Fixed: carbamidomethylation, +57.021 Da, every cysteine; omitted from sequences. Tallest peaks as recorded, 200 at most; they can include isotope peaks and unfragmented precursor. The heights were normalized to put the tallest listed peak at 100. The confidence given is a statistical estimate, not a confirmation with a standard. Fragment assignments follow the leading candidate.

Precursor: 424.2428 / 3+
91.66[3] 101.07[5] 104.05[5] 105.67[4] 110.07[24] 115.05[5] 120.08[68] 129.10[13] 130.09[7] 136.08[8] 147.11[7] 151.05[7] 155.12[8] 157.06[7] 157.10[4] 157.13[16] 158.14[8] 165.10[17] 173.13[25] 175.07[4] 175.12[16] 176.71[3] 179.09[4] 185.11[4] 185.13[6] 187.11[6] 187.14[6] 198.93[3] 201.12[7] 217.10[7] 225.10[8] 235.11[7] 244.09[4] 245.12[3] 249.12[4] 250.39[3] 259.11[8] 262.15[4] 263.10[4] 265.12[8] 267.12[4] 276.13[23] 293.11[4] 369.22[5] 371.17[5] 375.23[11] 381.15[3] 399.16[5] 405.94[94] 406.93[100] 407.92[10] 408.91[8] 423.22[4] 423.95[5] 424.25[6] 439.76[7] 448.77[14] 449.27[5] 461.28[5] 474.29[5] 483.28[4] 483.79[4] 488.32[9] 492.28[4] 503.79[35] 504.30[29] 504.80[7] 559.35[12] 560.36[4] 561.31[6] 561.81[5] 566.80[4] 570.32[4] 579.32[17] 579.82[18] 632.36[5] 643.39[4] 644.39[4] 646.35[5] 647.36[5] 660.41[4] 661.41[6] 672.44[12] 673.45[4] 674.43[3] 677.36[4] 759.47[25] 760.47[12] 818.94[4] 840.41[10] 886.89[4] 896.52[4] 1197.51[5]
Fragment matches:
173.13: a2
759.47: y7
110.07: imm H
579.82: y11^2 iso1
579.32: y11^2
175.12: y1
448.77: y8^2
672.44: y6
559.35: y5
760.47: y7 iso1
375.23: y3
488.32: y4
201.12: b2
439.76: y8-H2O^2
399.16: int(SSSH)
449.27: y8^2 iso1
570.32: y11-H2O^2
483.28: y9-H2O^2
262.15: y2
483.79: y9-H2O^2 iso1
673.45: y6 iso1
896.52: y8
560.36: y5 iso1
492.28: y9^2
245.12: y2-NH3
Proposed peptide: ISSSHSLAILSR - very strong
Elemental formula: C54H95N17O18 | Error: +1.9 ppm | Cleavages seen: 11 of 11 | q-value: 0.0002 | Precursor neutral mass: 1269.707 Da | Stretches of unproven order: none

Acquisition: The sample: organism: Arabidopsis thaliana; strain: Columbia; material: native 2D gel piece of submerged culture medium; genotype: wild type; medium: B5 liquid medium with 1% sucrose; extract: in-gel Lys-C/trypsin digest. The sample was digested using trypsin. Instrument used: Q Exactive. Fragmentation used: HCD.